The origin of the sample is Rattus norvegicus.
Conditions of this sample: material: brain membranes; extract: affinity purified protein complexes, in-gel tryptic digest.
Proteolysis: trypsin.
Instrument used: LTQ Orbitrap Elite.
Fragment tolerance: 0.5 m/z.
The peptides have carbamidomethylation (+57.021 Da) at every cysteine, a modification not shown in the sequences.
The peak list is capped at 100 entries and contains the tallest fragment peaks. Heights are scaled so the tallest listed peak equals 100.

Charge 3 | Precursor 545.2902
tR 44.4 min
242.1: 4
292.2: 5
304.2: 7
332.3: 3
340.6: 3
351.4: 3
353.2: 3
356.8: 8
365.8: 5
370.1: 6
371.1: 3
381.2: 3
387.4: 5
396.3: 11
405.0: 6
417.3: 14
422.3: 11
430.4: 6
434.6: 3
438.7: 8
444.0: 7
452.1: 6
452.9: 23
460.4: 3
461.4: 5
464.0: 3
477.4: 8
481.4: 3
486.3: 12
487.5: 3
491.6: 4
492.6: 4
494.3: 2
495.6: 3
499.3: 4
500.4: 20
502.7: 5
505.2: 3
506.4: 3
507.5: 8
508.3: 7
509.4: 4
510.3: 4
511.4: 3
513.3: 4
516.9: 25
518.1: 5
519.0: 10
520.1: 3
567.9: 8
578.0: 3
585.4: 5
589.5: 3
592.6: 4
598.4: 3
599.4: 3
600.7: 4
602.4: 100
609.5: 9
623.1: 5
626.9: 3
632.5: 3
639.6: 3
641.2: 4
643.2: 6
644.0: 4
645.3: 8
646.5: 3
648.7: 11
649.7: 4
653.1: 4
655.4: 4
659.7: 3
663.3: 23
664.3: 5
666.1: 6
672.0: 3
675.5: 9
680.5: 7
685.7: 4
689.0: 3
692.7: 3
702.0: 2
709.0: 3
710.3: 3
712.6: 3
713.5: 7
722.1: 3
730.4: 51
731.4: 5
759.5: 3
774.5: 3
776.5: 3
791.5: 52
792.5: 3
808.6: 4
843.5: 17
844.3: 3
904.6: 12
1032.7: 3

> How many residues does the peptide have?
13 residues in total.

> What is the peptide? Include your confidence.
KEELYQLQGQLER, near certain

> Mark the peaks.
* 304.2 = y2
* 417.3 = y3
* 602.4 = y5
* 843.5 = y7
* 422.3 = y7^2+
* 486.3 = y8^2+
* 500.4 = b4
* 663.3 = b5
* 791.5 = b6
* 396.3 = b6^2+
* 904.6 = b7
* 452.9 = b7^2+
* 1032.7 = b8
* 516.9 = b8^2+
* 609.5 = b10^2+
* 730.4 = y6 or b12^2+
* 664.3 = b5 iso1
* 792.5 = b6 iso1
* 844.3 = y7 iso1

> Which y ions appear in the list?
y2, y3, y5, y7 and y8.

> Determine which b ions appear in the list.
b4, b5, b6, b7, b8 and b10.

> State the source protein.
Golgin B1 (Golgb1, G3V6A8), residues 338 to 350.